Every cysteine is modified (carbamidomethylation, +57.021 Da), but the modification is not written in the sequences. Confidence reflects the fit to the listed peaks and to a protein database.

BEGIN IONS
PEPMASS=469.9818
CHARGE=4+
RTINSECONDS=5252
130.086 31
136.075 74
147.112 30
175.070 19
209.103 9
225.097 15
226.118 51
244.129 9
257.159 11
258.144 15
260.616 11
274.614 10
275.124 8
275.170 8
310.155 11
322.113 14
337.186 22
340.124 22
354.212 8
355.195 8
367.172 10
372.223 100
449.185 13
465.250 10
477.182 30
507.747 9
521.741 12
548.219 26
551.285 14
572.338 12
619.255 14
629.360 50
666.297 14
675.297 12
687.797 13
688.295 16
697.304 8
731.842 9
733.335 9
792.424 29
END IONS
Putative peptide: DSHHAAR(cit)TAHYGSLPQK [90%]
Modified residues: citrullination on R7; Chemical formula: C80H121N27O26; Intensity explained: 82%; Bonds covered: 11 of 16; Neutral mass: 1875.898 Da; Order not shown by the fragments: D1-H3, T8-H10, S13-L14
Ions assigned: 130.086 -> y1-17 | 136.075 -> Imm-Y | 147.112 -> y1 | 175.070 -> a2 | 209.103 -> int. HA | 225.097 -> int. SH | 226.118 -> int. PQ | 257.159 -> y2-18 | 258.144 -> y2-17 | 274.614 -> b5^2+ | 275.124 -> int. HH | 275.170 -> y2 | 322.113 -> b3-18 | 340.124 -> b3 | 354.212 -> y3-18 | 355.195 -> y3-17 | 372.223 -> y3 | 449.185 -> a4 | 477.182 -> b4 | 548.219 -> b5 | 551.285 -> y10^2+ | 572.338 -> y5 | 619.255 -> b6 | 629.360 -> y6 | 687.797 -> b13-18^2+ | 688.295 -> b13-17^2+ | 792.424 -> y7

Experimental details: The study covers Macaca mulatta and Rattus norvegicus. The sample: material: dorsolateral prefrontal cortex; time: 19.5 years of age; age group: aged, low tau phosphorylation; extract: heat-stable fraction, TiO2 phosphopeptide enrichment. Protease for the digest: trypsin. Measurements were performed with Q Exactive as the instrument.